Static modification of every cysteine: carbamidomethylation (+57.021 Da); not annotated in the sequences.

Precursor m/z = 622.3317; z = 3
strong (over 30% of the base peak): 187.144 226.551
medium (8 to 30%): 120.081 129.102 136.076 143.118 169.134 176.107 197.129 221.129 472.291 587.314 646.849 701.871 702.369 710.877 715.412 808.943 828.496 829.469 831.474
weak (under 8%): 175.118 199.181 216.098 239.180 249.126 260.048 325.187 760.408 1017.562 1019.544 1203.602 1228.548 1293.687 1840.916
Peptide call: FTPVQTEYAIKDSLPR (weak, 50%) / FTPVQTEYAIKDSIPR (weak, 50%)
These differ only by I and L, which have the same mass.
Explained peaks for the first candidate: 120.08 = imm. F, 136.08 = imm. Y, 175.12 = y_1, 221.13 = a_2, 249.13 = b_2, 325.19 = internal-PVQ, 472.29 = y_4, 587.31 = y_5, 646.85 = y_11^2, 701.87 = y_12-18^2, 702.37 = y_12-17^2, 710.88 = y_12^2, 715.41 = y_6, 760.41 = y_13^2, 808.94 = y_14^2, 828.50 = y_7

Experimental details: The analysed material came from Fomitopsis pinicola. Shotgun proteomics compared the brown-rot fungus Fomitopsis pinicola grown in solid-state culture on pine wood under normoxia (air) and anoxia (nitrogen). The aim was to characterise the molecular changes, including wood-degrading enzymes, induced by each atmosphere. Proteolysis was carried out with trypsin. The mass spectrometer was Orbitrap Exploris 480.